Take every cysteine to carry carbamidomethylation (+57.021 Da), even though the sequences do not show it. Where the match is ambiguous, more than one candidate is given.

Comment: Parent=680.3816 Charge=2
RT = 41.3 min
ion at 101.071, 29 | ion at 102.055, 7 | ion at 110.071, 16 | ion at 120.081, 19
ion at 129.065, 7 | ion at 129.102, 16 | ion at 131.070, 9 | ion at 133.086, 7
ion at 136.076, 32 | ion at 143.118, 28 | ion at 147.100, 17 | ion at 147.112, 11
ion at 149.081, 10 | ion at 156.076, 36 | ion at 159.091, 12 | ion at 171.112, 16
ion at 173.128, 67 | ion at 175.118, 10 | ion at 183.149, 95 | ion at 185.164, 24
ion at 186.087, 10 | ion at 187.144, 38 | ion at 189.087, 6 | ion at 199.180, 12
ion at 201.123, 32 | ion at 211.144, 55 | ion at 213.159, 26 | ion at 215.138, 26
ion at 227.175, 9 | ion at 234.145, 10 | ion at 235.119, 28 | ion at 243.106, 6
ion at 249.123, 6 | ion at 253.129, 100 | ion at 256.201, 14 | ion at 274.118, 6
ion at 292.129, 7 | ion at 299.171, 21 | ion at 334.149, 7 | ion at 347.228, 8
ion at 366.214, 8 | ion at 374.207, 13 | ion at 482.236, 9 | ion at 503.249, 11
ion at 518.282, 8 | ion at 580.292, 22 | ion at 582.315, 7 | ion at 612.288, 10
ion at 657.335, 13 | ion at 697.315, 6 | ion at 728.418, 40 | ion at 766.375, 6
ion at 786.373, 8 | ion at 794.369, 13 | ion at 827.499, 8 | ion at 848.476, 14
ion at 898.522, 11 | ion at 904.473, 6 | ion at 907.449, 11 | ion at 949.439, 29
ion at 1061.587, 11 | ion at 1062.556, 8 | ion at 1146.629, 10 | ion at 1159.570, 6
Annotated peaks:
y1+	147.112
y4+	518.282
y6+	728.418
y8+	898.522
y9+	1061.587
b2+	171.112
b3+	299.171
y1-H2O+	129.102
a2+	143.118
imm(Q)	101.071
imm(E)	102.055
imm(Y)	136.076
Plausible peptides:
  IGQYAVPILEEK: 90%
Mods: none
Chemical formula: C63H102N14O19
Calculated monoisotopic mass: 1358.7446 Da
Precursor mass error: +3.0 ppm
Intensity explained: 19%
Neutral mass: 1358.749 Da
Cleavage: one end was not made by the enzyme

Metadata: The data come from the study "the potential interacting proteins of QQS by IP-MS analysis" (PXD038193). The sample comes from Arabidopsis thaliana. The proteins underwent trypsin digestion. The spectra come from LTQ, and fragmentation was by HCD.